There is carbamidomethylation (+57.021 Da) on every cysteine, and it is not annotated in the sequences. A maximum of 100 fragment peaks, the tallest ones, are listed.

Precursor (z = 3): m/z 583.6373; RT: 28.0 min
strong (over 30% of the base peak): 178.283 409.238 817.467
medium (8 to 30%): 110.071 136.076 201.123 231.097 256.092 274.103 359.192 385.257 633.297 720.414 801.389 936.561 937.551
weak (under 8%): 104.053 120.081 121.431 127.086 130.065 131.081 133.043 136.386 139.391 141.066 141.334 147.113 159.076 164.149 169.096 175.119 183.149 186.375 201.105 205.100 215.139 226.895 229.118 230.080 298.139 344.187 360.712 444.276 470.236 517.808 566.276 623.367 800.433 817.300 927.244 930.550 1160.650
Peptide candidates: {"ASDIAMTELPPTHPIR": "confident"}
Modifications: none
Monoisotopic mass: 1747.8927 Da
Mass error: -1.5 ppm
Bond coverage: 9 of 15
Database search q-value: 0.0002
Protein: 14-3-3 protein epsilon (YWHAE, P62258)
Organism: Homo sapiens
Neutral mass: 1747.890 Da
Peak identities: 175.119 is y1 | 385.257 is y3 | 623.367 is y5 | 720.414 is y6 | 360.712 is y6 2+ | 817.467 is y7 | 409.238 is y7 2+ | 930.550 is y8 | 1160.650 is y10 | 159.076 is b2 | 274.103 is b3 | 141.066 is b2-H2O | 256.092 is b3-H2O | 131.081 is a2 | 201.123 is internal DI-CO | 229.118 is internal DI | 231.097 is internal TE | 104.053 is immonium M | 110.071 is immonium H

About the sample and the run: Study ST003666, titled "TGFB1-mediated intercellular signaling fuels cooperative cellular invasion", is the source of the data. Biological source: Homo sapiens. Conditions of this sample: material: conditioned medium; strain: leader subpopulation. Protease for the digest: trypsin. The spectra come from Thermo Orbitrap Fusion Lumos Tribrid, and fragmentation was by HCD.